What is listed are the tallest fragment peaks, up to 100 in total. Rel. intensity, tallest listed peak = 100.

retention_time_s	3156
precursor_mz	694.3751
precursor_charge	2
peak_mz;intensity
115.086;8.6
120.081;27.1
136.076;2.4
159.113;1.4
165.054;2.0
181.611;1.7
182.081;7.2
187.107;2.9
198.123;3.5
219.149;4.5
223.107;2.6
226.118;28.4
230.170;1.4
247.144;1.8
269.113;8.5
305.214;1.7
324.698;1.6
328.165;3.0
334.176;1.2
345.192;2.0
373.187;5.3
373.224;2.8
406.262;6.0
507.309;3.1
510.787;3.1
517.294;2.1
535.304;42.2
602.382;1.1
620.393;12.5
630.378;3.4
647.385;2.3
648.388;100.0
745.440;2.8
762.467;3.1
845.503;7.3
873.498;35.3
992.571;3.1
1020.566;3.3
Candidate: [TMTpro]-TELPQFVSY 0.99
Chemical formula: C59[13C]7H99N11[15N]2O19 | Calculated monoisotopic mass: 1386.7356 Da | Precursor error: +0.1 ppm | Bonds covered: 8 of 8 | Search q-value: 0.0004 | Source protein: Tubulin--tyrosine ligase-like protein 12 (TTLL12, Q14166) | Position in protein: 395-403 | Protein's organism: Homo sapiens | Peptide ends: one end was not made by the enzyme | Stretches of unproven order: none
Peak identities:
182.081	y1
269.113	y2
406.262	b1
535.304	b2
648.388	b3
745.440	b4
873.498	b5
1020.566	b6
517.294	b2-H2O
630.378	b3-H2O
507.309	a2
620.393	a3
845.503	a5
992.571	a6
159.113	VS-CO internal
187.107	VS internal
198.123	PQ-CO internal
219.149	FV-CO internal
226.118	PQ internal
247.144	FV internal
334.176	FVS internal
373.187	PQF internal
120.081	imm F
136.076	imm Y
305.214	intact tag

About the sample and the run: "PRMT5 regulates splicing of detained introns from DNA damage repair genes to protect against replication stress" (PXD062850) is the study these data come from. Species sampled: Homo sapiens. Experimental condition: material: Merkel cell carcinoma cells. Protein digestion was performed with trypsin. Fragmentation by HCD; spectra measured on Orbitrap Eclipse.